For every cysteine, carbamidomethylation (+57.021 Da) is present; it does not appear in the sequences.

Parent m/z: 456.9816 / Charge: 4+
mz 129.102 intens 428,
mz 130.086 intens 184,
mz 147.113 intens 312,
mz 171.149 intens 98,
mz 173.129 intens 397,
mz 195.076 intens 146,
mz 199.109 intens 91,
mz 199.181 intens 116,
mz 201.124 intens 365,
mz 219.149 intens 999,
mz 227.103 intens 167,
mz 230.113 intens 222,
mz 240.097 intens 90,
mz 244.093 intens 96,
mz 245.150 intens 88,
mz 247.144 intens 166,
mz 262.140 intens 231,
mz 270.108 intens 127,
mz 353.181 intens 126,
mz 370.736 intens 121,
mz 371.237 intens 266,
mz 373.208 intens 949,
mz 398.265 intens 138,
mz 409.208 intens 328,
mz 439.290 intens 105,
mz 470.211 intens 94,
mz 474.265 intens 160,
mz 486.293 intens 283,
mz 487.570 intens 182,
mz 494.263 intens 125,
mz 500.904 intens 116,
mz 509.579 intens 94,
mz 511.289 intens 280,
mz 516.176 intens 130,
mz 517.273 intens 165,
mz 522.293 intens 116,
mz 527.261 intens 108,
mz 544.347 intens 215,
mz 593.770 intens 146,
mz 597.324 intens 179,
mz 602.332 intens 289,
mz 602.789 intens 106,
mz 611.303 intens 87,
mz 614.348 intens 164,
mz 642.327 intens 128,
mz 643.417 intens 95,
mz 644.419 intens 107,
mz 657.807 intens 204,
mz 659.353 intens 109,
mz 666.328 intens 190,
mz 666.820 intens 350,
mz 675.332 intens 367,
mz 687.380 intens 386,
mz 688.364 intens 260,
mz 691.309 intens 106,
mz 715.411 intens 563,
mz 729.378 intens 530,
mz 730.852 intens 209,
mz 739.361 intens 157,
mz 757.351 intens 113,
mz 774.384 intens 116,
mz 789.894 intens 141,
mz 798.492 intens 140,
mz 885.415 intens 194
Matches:
1. FVTQQQYRDHLFDK (high, 99%)
Precursor error: +1.0 ppm; Explained intensity: 35%; Cleavages seen: 10 of 13; Protein: E3 SUMO-protein ligase ZNF451 (ZNF451, Q9Y4E5); Protein's organism: Homo sapiens; Order not shown by the fragments: F1-V2, Q6-R8
Peak assignments:
mz 129.102 intens 428 "y1-H2O",
mz 130.086 intens 184 "y1-NH3",
mz 147.113 intens 312 "y1",
mz 171.149 intens 98 "?",
mz 173.129 intens 397 "?",
mz 195.076 intens 146 "?",
mz 199.109 intens 91 "?",
mz 199.181 intens 116 "?",
mz 201.124 intens 365 "?",
mz 219.149 intens 999 "a2",
mz 227.103 intens 167 "?",
mz 230.113 intens 222 "?",
mz 240.097 intens 90 "?",
mz 244.093 intens 96 "?",
mz 245.150 intens 88 "?",
mz 247.144 intens 166 "b2",
mz 262.140 intens 231 "y2",
mz 270.108 intens 127 "?",
mz 353.181 intens 126 "?",
mz 370.736 intens 121 "?",
mz 371.237 intens 266 "?",
mz 373.208 intens 949 "?",
mz 398.265 intens 138 "?",
mz 409.208 intens 328 "y3",
mz 439.290 intens 105 "?",
mz 470.211 intens 94 "?",
mz 474.265 intens 160 "?",
mz 486.293 intens 283 "?",
mz 487.570 intens 182 "?",
mz 494.263 intens 125 "?",
mz 500.904 intens 116 "?",
mz 509.579 intens 94 "?",
mz 511.289 intens 280 "?",
mz 516.176 intens 130 "?",
mz 517.273 intens 165 "?",
mz 522.293 intens 116 "y4",
mz 527.261 intens 108 "?",
mz 544.347 intens 215 "?",
mz 593.770 intens 146 "?",
mz 597.324 intens 179 "?",
mz 602.332 intens 289 "?",
mz 602.789 intens 106 "y9-NH3^2",
mz 611.303 intens 87 "y9^2",
mz 614.348 intens 164 "?",
mz 642.327 intens 128 "y5-NH3",
mz 643.417 intens 95 "?",
mz 644.419 intens 107 "?",
mz 657.807 intens 204 "?",
mz 659.353 intens 109 "y5",
mz 666.328 intens 190 "y10-H2O^2",
mz 666.820 intens 350 "y10-NH3^2",
mz 675.332 intens 367 "y10^2",
mz 687.380 intens 386 "?",
mz 688.364 intens 260 "?",
mz 691.309 intens 106 "?",
mz 715.411 intens 563 "?",
mz 729.378 intens 530 "?",
mz 730.852 intens 209 "y11-NH3^2",
mz 739.361 intens 157 "y11^2",
mz 757.351 intens 113 "y6-NH3",
mz 774.384 intens 116 "y6",
mz 789.894 intens 141 "y12^2",
mz 798.492 intens 140 "?",
mz 885.415 intens 194 "?"

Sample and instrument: Organism(s): Homo sapiens. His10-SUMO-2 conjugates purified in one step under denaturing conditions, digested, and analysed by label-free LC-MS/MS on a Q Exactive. Experimental condition: strain: U2OS; treatment: hydroxyurea; time: 24 h; extract: His10-SUMO-2 conjugate purification (denaturing). The protease used was trypsin. The technique used to fragment the peptides was HCD.